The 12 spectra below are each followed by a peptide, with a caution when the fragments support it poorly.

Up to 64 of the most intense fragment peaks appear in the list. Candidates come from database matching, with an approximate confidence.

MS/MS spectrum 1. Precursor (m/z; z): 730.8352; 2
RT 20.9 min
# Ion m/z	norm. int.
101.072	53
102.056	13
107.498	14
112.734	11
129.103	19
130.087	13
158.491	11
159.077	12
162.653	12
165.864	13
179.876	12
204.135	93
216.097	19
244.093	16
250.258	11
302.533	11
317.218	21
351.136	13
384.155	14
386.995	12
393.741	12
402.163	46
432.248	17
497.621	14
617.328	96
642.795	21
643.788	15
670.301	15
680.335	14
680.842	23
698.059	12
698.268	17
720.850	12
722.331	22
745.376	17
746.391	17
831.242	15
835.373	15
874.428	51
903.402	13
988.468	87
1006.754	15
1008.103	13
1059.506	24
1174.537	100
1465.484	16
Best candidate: ASQDANEQGQDLGK
Confidence: very strong
Chemical formula: C57H93N19O26
Precursor mass error: +1.3 ppm
Explained intensity: 69%
Measured neutral mass: 1459.656 Da
Residues whose order the peaks leave open: A1-S2, G9-Q10, G13-K14
Peak assignments: {"y11": 1174.537, "y6": 617.328, "y2": 204.135, "y9": 988.468, "Imm-Q": 101.072, "y8": 874.428, "b4": 402.163, "y10": 1059.506, "parent-NH3^2": 722.331, "y12-H2O^2": 642.795, "y3": 317.218, "y1-H2O": 129.103, "int. SQ": 216.097, "b7-H2O": 698.268, "y4": 432.248, "y7": 745.376, "int. QD": 244.093, "b4-H2O": 384.155, "y1-NH3": 130.087, "Imm-E": 102.056, "b2": 159.077}

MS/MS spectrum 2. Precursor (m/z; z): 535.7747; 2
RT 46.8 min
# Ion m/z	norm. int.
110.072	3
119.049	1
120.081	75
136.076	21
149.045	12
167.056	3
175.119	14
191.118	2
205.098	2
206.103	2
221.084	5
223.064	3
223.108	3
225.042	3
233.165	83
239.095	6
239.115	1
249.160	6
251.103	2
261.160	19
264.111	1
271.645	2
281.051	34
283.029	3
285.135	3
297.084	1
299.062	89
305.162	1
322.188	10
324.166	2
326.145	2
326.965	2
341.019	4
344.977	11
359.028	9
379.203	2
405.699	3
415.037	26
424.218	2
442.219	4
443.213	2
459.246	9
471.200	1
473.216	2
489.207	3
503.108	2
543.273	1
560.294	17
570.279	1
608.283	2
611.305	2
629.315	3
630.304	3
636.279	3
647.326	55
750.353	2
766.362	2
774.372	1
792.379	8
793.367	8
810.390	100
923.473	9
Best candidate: FLYSTHFR
Confidence: very strong
Chemical formula: C52H71N13O12
Precursor mass error: +0.3 ppm
Explained intensity: 65%
Measured neutral mass: 1069.535 Da
Residues whose order the peaks leave open: none
Peak assignments: {"y6": 810.390, "a2": 233.165, "Imm-F": 120.081, "y5": 647.326, "Imm-Y": 136.076, "b2": 261.160, "y4": 560.294, "y1": 175.119, "y2": 322.188, "y3": 459.246, "y7": 923.473, "y6-NH3": 793.367, "y6-H2O": 792.379, "y3-NH3": 442.219, "y5-NH3": 630.304, "int. YS-CO": 223.108, "y5-H2O": 629.315, "int. YSTH": 489.207, "int. HF": 285.135, "Imm-H": 110.072, "y6^2": 405.699, "int. STH": 326.145, "int. YS": 251.103, "int. STHF": 473.216, "b3": 424.218, "y4-H2O^2": 271.645, "y5^2": 324.166, "y4-NH3": 543.273, "int. TH": 239.115, "y2-NH3": 305.162}

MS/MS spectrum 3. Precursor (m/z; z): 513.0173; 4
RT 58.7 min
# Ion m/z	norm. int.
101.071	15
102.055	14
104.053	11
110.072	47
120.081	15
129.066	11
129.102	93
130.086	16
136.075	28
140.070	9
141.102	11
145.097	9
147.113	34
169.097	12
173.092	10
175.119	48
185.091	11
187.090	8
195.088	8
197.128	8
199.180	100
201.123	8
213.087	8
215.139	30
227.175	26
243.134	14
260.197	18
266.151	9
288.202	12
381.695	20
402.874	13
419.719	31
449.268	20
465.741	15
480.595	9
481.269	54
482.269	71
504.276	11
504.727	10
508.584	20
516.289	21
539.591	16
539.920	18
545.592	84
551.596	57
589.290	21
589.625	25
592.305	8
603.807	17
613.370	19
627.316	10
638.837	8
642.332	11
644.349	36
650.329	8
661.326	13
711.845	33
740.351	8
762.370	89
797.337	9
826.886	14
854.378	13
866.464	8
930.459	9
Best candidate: [Acetyl]-KLLETTDRPDGHQNNLR
Confidence: very strong
Chemical formula: C85H141N29O30
Precursor mass error: +0.1 ppm
Explained intensity: 37%
Measured neutral mass: 2048.040 Da
Residues whose order the peaks leave open: K1-L2, R8-D10, G11-H12
Peak assignments: {"y13^2": 762.370, "y14^3": 551.596, "y1": 175.119, "Imm-H": 110.072, "y5": 644.349, "y12^2": 711.845, "y7^2": 419.719, "y15^3 iso1": 589.625, "y15^3": 589.290, "y4": 516.289, "y13^3": 508.584, "y10^2": 603.807, "Imm-Q": 101.071, "y14^2": 826.886, "Imm-E": 102.055, "y10^3": 402.874, "y11^2": 661.326, "y2": 288.202, "y5-NH3": 627.316}

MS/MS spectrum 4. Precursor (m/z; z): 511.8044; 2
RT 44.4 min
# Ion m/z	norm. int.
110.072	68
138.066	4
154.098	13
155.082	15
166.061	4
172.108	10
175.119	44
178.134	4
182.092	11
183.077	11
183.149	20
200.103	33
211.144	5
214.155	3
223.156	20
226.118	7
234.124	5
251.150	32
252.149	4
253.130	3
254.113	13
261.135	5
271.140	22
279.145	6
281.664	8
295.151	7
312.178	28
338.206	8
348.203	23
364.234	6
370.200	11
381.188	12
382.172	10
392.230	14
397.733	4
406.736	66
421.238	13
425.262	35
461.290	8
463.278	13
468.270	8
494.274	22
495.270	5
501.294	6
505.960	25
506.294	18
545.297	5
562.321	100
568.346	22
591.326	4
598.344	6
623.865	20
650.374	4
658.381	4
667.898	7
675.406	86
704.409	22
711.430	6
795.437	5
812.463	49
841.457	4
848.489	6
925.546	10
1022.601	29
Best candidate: PLHLHLHR
Confidence: very strong
Chemical formula: C47H75N17O9
Precursor mass error: +0.9 ppm
Explained intensity: 64%
Measured neutral mass: 1021.594 Da
Residues whose order the peaks leave open: none
Peak assignments: {"y4": 562.321, "y5": 675.406, "Imm-H": 110.072, "y6^2": 406.736, "y6": 812.463, "y1": 175.119, "y3": 425.262, "int. LH": 251.150, "parent": 1022.601, "y2": 312.178, "b3": 348.203, "int. LH-CO": 223.156, "a2": 183.149, "y7^2": 463.278, "y7": 925.546, "y5^2": 338.206, "y4^2": 281.664, "b4": 461.290, "y2-NH3": 295.151, "b5": 598.344, "int. LHL": 364.234, "b7": 848.489, "b6": 711.430, "int. LHLH": 501.294, "y4-NH3": 545.297, "b2": 211.144, "y6-NH3": 795.437, "y5-NH3": 658.381}

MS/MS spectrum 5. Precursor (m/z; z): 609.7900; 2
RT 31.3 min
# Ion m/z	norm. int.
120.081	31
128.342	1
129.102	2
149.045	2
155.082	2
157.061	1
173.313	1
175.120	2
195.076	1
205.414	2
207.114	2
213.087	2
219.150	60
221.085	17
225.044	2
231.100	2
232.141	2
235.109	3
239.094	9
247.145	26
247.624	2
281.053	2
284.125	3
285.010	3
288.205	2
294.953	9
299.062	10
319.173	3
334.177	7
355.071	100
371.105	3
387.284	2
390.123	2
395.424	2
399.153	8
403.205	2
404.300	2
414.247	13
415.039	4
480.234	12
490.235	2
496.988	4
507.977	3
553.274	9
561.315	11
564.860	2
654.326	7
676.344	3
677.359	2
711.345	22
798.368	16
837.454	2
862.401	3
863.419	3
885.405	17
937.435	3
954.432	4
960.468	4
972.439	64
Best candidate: VFSSSGTSFSGR
Confidence: very strong
Chemical formula: C52H79N15O19
Precursor mass error: -1.8 ppm
Explained intensity: 51%
Measured neutral mass: 1217.565 Da
Residues whose order the peaks leave open: V1-F2, S8-F9
Peak assignments: {"y10": 972.439, "a2": 219.150, "Imm-F": 120.081, "b2": 247.145, "y7": 711.345, "y9": 885.405, "y8": 798.368, "y5": 553.274, "b3": 334.177, "y6": 654.326, "y10-H2O": 954.432, "y3": 319.173, "int. FS": 235.109, "int. FS-CO": 207.114, "y1": 175.120, "b5-H2O": 490.235, "y2": 232.141}

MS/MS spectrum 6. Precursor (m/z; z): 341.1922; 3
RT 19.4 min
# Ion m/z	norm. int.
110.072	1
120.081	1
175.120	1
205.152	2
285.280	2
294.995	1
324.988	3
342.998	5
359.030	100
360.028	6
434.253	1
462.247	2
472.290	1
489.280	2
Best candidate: FARSASNLR
Confidence: moderate
Also possible: RFSAASNLR - very weak
Measured neutral mass: 1020.555 Da
Peak assignments, assuming the first: {"y4": 489.280, "b4": 462.247, "Imm-F": 120.081, "y1": 175.120, "a4": 434.253}

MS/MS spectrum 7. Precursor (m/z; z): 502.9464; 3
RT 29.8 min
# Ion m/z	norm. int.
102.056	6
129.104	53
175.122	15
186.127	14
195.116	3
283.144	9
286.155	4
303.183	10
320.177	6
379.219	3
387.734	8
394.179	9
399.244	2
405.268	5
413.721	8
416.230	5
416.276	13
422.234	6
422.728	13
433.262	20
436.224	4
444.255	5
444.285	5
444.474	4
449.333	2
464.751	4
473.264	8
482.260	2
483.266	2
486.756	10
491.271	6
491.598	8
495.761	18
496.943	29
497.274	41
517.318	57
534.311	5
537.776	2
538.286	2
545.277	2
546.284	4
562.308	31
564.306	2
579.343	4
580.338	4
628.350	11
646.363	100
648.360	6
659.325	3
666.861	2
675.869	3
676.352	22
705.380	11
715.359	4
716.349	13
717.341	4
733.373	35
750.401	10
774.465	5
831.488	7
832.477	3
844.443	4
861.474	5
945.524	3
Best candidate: RYLKNGKETLQR with an M+1 precursor
Confidence: moderate
Also possible: RYLKN[Deamidated]GKETLQR - very weak
The extra dalton could be deamidation or an isotope peak.
Measured neutral mass: 1505.817 Da (M+1 peak)
Peak assignments, assuming the first: {"y5": 646.363, "y4": 517.318, "b3": 433.262, "y1": 175.122, "int. GK": 186.127, "y5-H2O": 628.350, "y2": 303.183, "y8^2": 473.264, "y6^2": 387.734, "y7": 831.488, "b2": 320.177, "Imm-E": 102.056, "a3": 405.268, "y6": 774.465, "y2-NH3": 286.155, "y8-NH3^2": 464.751, "y6-NH3^2": 379.219, "y8": 945.524, "y3-NH3": 399.244}

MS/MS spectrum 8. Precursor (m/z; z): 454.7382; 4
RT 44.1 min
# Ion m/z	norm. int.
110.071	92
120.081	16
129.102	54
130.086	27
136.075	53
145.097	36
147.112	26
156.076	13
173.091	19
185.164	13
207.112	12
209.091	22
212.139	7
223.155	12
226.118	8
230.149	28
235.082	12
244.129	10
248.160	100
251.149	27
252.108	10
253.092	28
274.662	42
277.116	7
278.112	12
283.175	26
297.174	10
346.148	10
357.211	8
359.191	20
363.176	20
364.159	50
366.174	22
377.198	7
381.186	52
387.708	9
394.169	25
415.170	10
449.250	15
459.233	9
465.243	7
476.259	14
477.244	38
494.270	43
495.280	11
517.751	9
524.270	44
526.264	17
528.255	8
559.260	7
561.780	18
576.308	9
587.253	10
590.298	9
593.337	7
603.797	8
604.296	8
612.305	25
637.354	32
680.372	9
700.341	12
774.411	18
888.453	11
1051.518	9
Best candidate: KDHLVTAYNHLFETK
Confidence: very strong
Chemical formula: C83H126N22O24
Precursor mass error: -4.3 ppm
Explained intensity: 81%
Measured neutral mass: 1814.924 Da
Residues whose order the peaks leave open: K1-D2
Peak assignments: {"y2": 248.160, "Imm-H": 110.071, "y1-H2O": 129.102, "Imm-Y": 136.075, "b3": 381.186, "b3-NH3": 364.159, "y4": 524.270, "b4": 494.270, "b4-NH3": 477.244, "int. TA-CO": 145.097, "y5": 637.354, "int. DH": 253.092, "y2-H2O": 230.149, "y1-NH3": 130.086, "int. HL": 251.149, "y1": 147.112, "y10^2": 612.305, "int. DHL": 366.174, "y3-H2O": 359.191, "b3-H2O": 363.176, "int. TA": 173.091, "y6": 774.411, "y9^2": 561.780, "y8^2": 526.264, "Imm-F": 120.081, "b4-H2O": 476.259, "int. HL-CO": 223.155, "int. YN": 278.112, "y7": 888.453, "b5^2": 297.174, "int. YNH": 415.170, "int. NH": 252.108, "b2": 244.129, "b5-NH3": 576.308, "y8": 1051.518, "b10^2": 590.298, "y6^2": 387.708, "y8-NH3^2": 517.751, "b2-H2O": 226.118, "y10-NH3^2 iso1": 604.296, "y10-NH3^2": 603.797, "int. YNHL": 528.255, "int. FE": 277.116, "b5": 593.337, "y3": 377.198, "int. DHLV": 465.243}

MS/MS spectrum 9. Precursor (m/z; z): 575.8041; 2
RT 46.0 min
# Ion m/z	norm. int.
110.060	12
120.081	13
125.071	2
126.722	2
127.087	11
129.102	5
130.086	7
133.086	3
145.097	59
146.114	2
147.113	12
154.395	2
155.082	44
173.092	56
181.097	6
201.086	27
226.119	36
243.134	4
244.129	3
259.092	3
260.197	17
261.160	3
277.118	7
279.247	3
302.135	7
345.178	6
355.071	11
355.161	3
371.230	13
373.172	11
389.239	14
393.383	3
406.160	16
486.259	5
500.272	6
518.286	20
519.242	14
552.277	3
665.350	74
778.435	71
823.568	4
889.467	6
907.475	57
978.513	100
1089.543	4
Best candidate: ATAELFEELK
Confidence: very strong
Chemical formula: C52H83N11O18
Precursor mass error: +1.6 ppm
Explained intensity: 92%
Measured neutral mass: 1149.594 Da
Residues whose order the peaks leave open: A1-T2
Peak assignments: {"y8": 978.513, "y5": 665.350, "y6": 778.435, "a2": 145.097, "y7": 907.475, "b2": 173.092, "b2-H2O": 155.082, "b3-H2O": 226.119, "int. AE": 201.086, "y4": 518.286, "y2": 260.197, "int. FEE": 406.160, "y3": 389.239, "int. ELFE": 519.242, "Imm-F": 120.081, "y3-H2O": 371.230, "y1": 147.113, "b4": 373.172, "y1-NH3": 130.086, "int. FE": 277.118, "int. TAE": 302.135, "a4": 345.178, "y7-H2O": 889.467, "y4-H2O": 500.272, "y1-H2O": 129.102, "b5": 486.259, "int. EL": 243.134, "b4-H2O": 355.161, "b3": 244.129, "int. LF": 261.160, "int. EE": 259.092}

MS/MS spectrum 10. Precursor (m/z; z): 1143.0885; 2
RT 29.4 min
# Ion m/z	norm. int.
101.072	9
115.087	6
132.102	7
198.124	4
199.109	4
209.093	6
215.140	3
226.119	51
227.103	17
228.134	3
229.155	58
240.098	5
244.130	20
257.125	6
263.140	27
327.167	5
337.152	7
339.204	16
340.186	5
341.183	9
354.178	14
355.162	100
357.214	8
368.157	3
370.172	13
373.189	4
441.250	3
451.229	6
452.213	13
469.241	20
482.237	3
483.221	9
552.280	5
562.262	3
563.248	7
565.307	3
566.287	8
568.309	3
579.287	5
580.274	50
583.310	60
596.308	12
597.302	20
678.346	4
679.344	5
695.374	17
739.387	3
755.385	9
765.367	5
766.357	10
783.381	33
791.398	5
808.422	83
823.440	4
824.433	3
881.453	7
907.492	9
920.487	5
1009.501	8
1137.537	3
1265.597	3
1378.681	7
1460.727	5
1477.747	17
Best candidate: [Acetyl]-SPPSATLSPLGAGPGSGGGPAGGALPL
Confidence: weak
Measured neutral mass: 2284.162 Da
Peak assignments: {"y2": 229.155, "b8": 783.381, "b2": 227.103, "y1": 132.102, "b2-H2O": 209.093, "b8-H2O": 765.367, "a2": 199.109, "b7-H2O": 678.346}

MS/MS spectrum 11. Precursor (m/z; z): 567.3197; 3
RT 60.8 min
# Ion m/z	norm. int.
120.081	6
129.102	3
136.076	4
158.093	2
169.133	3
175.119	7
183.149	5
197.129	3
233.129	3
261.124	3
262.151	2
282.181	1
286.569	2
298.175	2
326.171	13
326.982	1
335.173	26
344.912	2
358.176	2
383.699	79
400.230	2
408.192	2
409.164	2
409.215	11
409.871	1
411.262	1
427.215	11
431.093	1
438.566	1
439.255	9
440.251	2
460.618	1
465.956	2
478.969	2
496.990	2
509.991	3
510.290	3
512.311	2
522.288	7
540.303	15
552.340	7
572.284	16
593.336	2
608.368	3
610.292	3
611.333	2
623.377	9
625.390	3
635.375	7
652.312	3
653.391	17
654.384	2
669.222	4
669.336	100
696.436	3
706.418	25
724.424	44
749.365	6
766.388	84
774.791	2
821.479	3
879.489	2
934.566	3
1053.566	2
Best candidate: TPVELLAPLPPYFSR
Confidence: very strong
Chemical formula: C82H126N18O21
Precursor mass error: +1.6 ppm
Explained intensity: 90%
Measured neutral mass: 1698.937 Da
Residues whose order the peaks leave open: T1-V3
Peak assignments: {"y5": 669.336, "y6": 766.388, "y6^2": 383.699, "b7": 724.424, "y5^2": 335.173, "b7-H2O": 706.418, "b6": 653.391, "y4": 572.284, "b5": 540.303, "y5-H2O^2": 326.171, "y3": 409.215, "b4": 427.215, "int. PVEL": 439.255, "int. PVELLA": 623.377, "b6-H2O": 635.375, "y1": 175.119, "int. PVELL": 552.340, "b5-H2O": 522.288, "Imm-F": 120.081, "y6-NH3": 749.365, "Imm-Y": 136.076, "int. PV-CO": 169.133, "a6": 625.390, "int. PY-CO": 233.129, "y5-NH3": 652.312, "int. PY": 261.124, "int. PV": 197.129, "b8": 821.479, "b9": 934.566, "b3": 298.175, "int. PYF": 408.192, "y2": 262.151, "y1-NH3": 158.093, "a5": 512.311, "int. PPY": 358.176, "int. LAP": 282.181}

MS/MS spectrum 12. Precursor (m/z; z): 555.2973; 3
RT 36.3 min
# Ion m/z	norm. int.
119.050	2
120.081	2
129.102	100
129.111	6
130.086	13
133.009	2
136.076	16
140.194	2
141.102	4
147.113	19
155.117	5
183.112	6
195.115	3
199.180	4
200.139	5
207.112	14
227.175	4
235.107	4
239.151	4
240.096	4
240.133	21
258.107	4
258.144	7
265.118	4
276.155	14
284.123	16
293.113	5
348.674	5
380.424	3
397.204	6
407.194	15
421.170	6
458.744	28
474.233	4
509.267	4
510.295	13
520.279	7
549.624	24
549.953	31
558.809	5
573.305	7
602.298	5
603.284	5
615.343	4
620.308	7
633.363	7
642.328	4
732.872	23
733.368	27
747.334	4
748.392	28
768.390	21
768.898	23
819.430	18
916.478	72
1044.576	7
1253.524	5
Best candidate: KAYEQKPADLLMEK
Confidence: very strong
Chemical formula: C74H122N18O23S
Precursor mass error: +3.0 ppm
Explained intensity: 88%
Measured neutral mass: 1662.870 Da
Residues whose order the peaks leave open: Y3-Q5
Peak assignments: {"y1-H2O": 129.102, "b8": 916.478, "parent-NH3^3 iso1": 549.953, "b8^2": 458.744, "b6": 748.392, "y12^2 iso1": 733.368, "parent-NH3^3": 549.624, "y13^2 iso1": 768.898, "y12^2": 732.872, "y13^2": 768.390, "y1": 147.113, "y7": 819.430, "int. PAD": 284.123, "Imm-Y": 136.076, "y3": 407.194, "int. AY-CO": 207.112, "y2": 276.155, "y1-NH3": 130.086, "int. PADLL": 510.295, "y2-H2O": 258.144, "y4": 520.279, "y5": 633.363, "y9": 1044.576, "b5": 620.308, "int. PADL": 397.204, "int. YEQ": 421.170, "b2-NH3": 183.112, "b5-NH3": 603.284, "int. YE": 293.113, "b5-H2O": 602.298, "b2": 200.139, "y11-H2O^2": 642.328, "int. EQ": 258.107, "int. EQ-H2O": 240.096, "int. AY": 235.107, "int. LL": 227.175, "b4-H2O": 474.233, "int. YE-CO": 265.118, "int. LL-CO": 199.180}

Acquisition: Organism(s): Homo sapiens. MS2 fragmentation method: HCD.